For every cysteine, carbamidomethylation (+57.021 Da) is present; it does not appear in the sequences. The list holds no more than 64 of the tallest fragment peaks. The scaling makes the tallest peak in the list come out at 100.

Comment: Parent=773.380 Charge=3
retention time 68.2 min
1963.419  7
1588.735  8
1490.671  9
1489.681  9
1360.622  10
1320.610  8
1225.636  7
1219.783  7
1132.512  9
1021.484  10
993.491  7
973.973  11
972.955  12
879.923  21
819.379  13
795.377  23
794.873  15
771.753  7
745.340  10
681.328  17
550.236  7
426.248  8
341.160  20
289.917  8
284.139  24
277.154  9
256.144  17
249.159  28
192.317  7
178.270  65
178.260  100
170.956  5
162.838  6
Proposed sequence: unidentified
Observed mass: 2317.118 Da

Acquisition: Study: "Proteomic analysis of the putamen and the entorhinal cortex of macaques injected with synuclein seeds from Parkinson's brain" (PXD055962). Conditions of this sample: organism: Papio (baboon). Cleavage enzyme: trypsin. Instrument used: Orbitrap Fusion Lumos. Fragmentation used: HCD.